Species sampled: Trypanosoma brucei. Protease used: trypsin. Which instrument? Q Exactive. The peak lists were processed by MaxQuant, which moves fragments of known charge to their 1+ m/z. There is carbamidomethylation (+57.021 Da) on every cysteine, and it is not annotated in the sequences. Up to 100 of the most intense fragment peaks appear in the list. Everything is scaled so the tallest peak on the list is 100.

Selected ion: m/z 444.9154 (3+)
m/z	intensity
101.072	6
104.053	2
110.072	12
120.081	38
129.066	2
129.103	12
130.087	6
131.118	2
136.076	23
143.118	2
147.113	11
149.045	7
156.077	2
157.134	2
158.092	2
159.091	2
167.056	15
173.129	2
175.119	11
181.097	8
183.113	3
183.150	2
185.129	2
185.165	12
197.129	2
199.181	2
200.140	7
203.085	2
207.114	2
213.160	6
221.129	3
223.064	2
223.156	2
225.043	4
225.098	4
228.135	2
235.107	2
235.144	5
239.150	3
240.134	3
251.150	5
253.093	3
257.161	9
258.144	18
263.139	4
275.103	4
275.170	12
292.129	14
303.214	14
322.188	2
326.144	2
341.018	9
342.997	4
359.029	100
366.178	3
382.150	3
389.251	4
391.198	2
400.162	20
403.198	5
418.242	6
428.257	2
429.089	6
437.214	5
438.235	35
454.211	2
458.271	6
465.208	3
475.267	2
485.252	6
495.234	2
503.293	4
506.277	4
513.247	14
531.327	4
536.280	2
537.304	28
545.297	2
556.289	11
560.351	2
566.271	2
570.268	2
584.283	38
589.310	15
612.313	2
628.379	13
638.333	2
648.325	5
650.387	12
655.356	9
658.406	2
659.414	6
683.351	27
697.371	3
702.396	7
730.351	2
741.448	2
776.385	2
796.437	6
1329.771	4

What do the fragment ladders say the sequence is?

Precursor (3+) at m/z 444.9154: neutral mass 1331.724 Da.

y ladder (C-terminus first), start = water + proton (19.018):
y1 147.113: +128.095 = K
y2 275.170: +128.057 = Q
y3 438.235: +163.065 = Y
y4 537.304: +99.069 = V
y5 650.387: +113.083 = L/I
Intact peptide (MH+) less the final y ion: 682.34 = a gap, not read here

b fragments, read from the N-terminus, starting with one proton (1.007):
b? 400.162: +399.155 = a gap, not read here
b? 513.247: +113.085 = L/I
b? 584.283: +71.036 = A
b? 683.351: +99.068 = V
b? 796.437: +113.086 = L/I

From these steps alone: [399.155 Da]LAVLVYQK. Each L may be isoleucine.

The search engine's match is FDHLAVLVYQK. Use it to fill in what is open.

399.155 Da is FDH, whose residues add up to 399.154.
Calculated mass 1331.724 Da; observed 1331.724 Da.

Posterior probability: 99%
Fragment ions:
147.113 → y1
275.170 → y2
438.235 → y3
537.304 → y4
650.387 → y5
400.162 → b3
513.247 → b4
584.283 → b5
683.351 → b6
796.437 → b7
129.103 → y1-18
130.087 → y1-17
257.161 → y2-18
258.144 → y2-17
382.150 → b3-18
495.234 → b4-18
566.271 → b5-18
235.107 → a2
485.252 → a4
556.289 → a5
655.356 → a6
322.188 → internal HLA
366.178 → internal DHL
391.198 → internal VYQ
437.214 → internal DHLA
101.072 → imm(Q)
110.072 → imm(H)
120.081 → imm(F)
136.076 → imm(Y)